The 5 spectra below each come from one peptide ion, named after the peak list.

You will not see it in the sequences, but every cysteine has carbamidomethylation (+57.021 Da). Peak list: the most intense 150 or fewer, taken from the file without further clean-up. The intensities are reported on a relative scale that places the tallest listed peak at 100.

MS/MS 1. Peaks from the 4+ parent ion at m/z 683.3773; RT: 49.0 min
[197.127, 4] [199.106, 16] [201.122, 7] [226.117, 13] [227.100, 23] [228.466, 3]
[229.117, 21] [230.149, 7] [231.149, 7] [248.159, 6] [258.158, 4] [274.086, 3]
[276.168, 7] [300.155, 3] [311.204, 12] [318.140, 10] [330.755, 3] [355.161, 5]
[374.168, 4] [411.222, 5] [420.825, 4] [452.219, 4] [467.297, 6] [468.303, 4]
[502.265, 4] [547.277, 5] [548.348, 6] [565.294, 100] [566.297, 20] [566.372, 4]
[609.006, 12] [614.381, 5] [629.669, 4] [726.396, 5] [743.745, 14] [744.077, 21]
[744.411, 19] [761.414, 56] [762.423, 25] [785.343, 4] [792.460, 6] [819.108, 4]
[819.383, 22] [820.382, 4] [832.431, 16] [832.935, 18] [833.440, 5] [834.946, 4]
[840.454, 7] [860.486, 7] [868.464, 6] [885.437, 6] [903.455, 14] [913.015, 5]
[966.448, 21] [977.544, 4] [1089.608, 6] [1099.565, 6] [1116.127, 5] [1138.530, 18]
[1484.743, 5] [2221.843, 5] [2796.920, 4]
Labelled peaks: {"197.13": "int(VP)", "199.11": "int(PE-CO)", "226.12": "int(PGA)", "227.10": "int(PE)", "230.15": "y2-H2O", "248.16": "y2", "258.16": "b2-H2O", "276.17": "b2", "318.14": "int(PGY)", "355.16": "int(PEQ)", "374.17": "int(FPE)", "411.22": "y3", "467.30": "int(PGAIK)", "468.30": "int(PGAIK) 13C", "502.27": "b4", "547.28": "y5-H2O", "565.29": "y5", "566.30": "y5 13C", "743.75": "y21^3", "744.08": "y21^3 13C", "744.41": "y21^3 13C2", "761.41": "y7", "762.42": "y7 13C", "819.11": "y23^3", "832.43": "y15^2", "832.94": "y15^2 13C", "833.44": "y15^2 13C2", "840.45": "b8", "860.49": "y8", "1089.61": "y10"}
Proposed sequence: KFPEPGAIKVPEQGYTKVPVPGYTK (confidence 90%)

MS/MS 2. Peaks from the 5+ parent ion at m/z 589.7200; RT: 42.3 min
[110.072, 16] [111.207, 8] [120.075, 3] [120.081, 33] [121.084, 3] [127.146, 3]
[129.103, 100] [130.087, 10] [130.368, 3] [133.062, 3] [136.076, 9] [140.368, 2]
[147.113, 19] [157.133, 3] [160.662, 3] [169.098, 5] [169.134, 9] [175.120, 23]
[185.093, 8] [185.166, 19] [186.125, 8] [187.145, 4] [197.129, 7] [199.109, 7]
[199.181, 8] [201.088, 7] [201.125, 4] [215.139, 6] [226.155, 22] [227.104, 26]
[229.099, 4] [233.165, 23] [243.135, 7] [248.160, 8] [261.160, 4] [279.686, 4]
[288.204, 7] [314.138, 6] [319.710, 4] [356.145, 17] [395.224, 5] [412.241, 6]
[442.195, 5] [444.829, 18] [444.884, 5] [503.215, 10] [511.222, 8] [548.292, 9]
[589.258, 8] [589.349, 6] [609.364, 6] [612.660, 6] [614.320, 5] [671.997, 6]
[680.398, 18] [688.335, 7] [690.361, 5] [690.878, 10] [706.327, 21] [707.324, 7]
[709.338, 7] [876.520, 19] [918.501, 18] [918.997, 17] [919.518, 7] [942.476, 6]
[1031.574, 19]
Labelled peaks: {"110.07": "H immonium", "120.08": "F immonium", "121.08": "F immonium 13C", "129.10": "y1-H2O", "130.09": "y1-NH3", "147.11": "y1", "169.10": "b2-NH3", "186.13": "b2", "248.16": "y2", "356.15": "int(PEE)", "395.22": "y3", "503.22": "int(PEEF)", "609.36": "y5", "612.66": "y17^3", "680.40": "y6", "688.34": "b6", "690.36": "b19^3", "876.52": "y8", "918.50": "y17^2", "919.00": "y17^2 13C"}
Proposed sequence: GKPEEFPVPKPMVTHGLSHPVALTFTK (confidence 90%)

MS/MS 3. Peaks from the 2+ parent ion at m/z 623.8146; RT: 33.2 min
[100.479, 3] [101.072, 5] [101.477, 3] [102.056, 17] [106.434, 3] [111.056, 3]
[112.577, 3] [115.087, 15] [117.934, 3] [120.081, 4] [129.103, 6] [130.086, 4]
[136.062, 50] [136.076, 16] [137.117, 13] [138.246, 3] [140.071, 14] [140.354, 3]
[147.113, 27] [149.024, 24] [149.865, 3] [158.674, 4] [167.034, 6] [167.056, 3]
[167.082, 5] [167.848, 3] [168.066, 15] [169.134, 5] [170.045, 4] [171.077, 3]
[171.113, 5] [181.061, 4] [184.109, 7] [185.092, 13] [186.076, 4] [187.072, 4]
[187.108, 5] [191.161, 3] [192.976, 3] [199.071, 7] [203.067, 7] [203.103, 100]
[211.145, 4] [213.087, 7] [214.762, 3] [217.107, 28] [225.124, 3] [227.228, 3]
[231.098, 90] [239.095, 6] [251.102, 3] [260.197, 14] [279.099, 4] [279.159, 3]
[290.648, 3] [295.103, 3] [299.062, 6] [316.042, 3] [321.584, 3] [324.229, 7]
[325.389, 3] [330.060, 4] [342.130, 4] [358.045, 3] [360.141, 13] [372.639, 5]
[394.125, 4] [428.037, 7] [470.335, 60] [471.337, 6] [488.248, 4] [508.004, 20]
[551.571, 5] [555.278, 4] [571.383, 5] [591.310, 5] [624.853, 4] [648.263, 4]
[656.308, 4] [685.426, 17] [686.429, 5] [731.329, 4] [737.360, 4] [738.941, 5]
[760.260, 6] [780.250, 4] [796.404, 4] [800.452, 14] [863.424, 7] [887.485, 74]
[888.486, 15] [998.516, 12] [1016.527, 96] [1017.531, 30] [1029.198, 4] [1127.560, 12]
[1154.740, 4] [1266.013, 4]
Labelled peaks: {"102.06": "E immonium", "129.10": "y1-H2O", "130.09": "y1-NH3", "147.11": "y1", "203.07": "int(SD)", "203.10": "a2", "211.15": "int(PL)", "213.09": "b2-H2O", "231.10": "b2", "260.20": "y2", "324.23": "int(PLL)", "342.13": "b3-H2O", "360.14": "b3", "470.34": "y4", "471.34": "y4 13C", "571.38": "y5", "685.43": "y6", "686.43": "y6 13C", "760.26": "b7-NH3", "800.45": "y7", "887.49": "y8", "888.49": "y8 13C", "998.52": "y9-H2O", "1016.53": "y9", "1017.53": "y9 13C", "1127.56": "y10-H2O"}
Proposed sequence: TEESDNTPLLK (confidence 99%)

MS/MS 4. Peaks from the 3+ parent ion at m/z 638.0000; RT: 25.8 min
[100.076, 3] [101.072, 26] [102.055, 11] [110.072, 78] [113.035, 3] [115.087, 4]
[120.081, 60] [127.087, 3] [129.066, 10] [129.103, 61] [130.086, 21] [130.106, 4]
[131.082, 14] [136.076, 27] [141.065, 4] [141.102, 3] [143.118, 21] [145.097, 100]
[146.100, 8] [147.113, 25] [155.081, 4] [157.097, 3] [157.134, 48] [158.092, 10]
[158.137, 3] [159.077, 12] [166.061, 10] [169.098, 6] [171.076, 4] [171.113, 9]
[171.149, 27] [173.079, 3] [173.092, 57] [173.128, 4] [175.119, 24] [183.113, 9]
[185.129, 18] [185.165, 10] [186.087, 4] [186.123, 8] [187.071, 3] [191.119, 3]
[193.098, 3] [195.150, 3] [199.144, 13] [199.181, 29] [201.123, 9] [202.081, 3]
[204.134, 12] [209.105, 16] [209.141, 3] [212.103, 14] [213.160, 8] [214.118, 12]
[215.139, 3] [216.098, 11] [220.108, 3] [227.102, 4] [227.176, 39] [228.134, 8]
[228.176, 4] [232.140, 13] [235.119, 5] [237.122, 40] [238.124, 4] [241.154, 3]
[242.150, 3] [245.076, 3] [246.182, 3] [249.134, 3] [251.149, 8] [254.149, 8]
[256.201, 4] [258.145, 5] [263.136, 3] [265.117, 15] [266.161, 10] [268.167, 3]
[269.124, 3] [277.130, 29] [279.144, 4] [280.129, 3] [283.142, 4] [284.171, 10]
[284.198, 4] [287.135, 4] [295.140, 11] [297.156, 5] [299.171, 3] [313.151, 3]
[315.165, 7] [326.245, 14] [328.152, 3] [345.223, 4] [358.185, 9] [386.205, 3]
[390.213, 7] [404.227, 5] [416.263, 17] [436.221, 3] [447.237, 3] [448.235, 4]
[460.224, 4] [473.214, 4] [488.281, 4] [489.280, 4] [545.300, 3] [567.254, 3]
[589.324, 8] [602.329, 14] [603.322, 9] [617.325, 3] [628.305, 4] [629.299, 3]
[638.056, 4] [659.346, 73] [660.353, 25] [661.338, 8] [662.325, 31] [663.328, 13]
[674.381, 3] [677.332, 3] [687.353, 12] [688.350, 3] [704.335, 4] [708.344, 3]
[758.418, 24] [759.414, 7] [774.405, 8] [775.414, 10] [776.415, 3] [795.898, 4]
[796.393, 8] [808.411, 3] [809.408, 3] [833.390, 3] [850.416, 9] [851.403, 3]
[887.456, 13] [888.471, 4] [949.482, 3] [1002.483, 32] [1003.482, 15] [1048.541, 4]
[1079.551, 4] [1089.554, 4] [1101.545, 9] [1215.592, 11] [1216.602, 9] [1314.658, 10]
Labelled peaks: {"102.06": "E immonium", "158.09": "y1-NH3", "175.12": "y1", "199.14": "a2", "232.14": "y2", "345.22": "y3", "416.26": "y4", "545.30": "y5", "602.33": "y6", "659.35": "y7", "660.35": "y7 13C", "758.42": "y8", "759.41": "y8 13C", "887.46": "y9", "1002.48": "y10", "1003.48": "y10 13C", "1101.55": "y11", "1215.59": "y12", "1216.60": "y12 13C", "1314.66": "y13"}
Proposed sequence: [+42.0106]-ALWGKVNVDEVGGEALGR (confidence 95%)

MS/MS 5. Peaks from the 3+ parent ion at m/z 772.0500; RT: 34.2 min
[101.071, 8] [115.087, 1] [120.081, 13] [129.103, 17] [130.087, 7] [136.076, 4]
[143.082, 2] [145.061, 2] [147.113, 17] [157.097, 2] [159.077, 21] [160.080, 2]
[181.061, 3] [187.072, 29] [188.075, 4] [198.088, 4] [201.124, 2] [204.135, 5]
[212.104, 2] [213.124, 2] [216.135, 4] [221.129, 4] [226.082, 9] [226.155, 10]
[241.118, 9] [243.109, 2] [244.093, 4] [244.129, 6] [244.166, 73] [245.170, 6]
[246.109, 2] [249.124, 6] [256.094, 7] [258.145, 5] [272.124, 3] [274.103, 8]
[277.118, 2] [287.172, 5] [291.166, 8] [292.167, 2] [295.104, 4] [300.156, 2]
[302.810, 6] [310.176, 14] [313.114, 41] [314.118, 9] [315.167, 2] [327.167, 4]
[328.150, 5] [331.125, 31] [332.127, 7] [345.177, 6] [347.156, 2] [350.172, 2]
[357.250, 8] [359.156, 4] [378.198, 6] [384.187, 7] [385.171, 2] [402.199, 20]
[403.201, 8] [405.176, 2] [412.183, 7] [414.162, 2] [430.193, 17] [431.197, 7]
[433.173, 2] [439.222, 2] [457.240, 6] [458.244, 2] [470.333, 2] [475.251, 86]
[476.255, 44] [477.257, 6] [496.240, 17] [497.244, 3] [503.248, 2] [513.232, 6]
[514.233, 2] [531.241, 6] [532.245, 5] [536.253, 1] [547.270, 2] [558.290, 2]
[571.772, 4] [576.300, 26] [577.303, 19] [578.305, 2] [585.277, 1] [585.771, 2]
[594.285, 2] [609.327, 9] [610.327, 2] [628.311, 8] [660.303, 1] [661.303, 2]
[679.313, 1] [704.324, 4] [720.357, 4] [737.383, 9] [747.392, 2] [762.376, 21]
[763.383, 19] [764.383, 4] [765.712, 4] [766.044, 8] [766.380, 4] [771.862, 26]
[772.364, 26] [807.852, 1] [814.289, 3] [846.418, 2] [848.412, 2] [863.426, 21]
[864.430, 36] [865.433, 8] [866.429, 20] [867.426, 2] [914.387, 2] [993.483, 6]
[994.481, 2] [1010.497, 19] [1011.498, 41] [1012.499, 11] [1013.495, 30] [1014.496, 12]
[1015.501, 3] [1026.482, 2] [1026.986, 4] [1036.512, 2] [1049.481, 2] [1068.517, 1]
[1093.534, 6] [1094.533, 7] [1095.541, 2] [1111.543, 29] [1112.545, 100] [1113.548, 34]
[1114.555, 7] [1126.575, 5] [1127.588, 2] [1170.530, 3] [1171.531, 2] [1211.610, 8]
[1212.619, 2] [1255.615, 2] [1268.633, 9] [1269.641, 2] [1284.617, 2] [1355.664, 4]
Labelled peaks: {"120.08": "F immonium", "129.10": "y1-H2O", "130.09": "y1-NH3", "147.11": "y1", "204.14": "y2", "256.09": "int(DAS-H2O)", "272.12": "int(PSS)", "274.10": "int(DAS)", "291.17": "y3", "292.17": "y3 13C", "331.13": "int(DASG)", "332.13": "int(DASG) 13C", "350.17": "int(TFT)", "378.20": "y4", "457.24": "y5-H2O", "458.24": "y5-H2O 13C", "475.25": "y5", "476.26": "y5 13C", "477.26": "y5 13C2", "536.25": "int(TFTW)", "547.27": "y10-H2O^2", "558.29": "y6-H2O", "576.30": "y6", "577.30": "y6 13C", "578.31": "y6 13C2", "628.31": "b6-H2O", "762.38": "y7", "763.38": "y7 13C", "764.38": "y7 13C2", "766.04": "parent-H2O^3", "766.38": "parent-H2O^3 13C", "863.43": "y8", "1010.50": "y9", "1093.53": "y10-H2O", "1094.53": "y10-H2O 13C", "1095.54": "y10-H2O 13C2", "1111.54": "y10"}
Proposed sequence: CTLTGLRDASGATFTWTPSSGK (confidence 90%)

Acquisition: The sample was obtained from Homo sapiens. Fragmentation was done with HCD.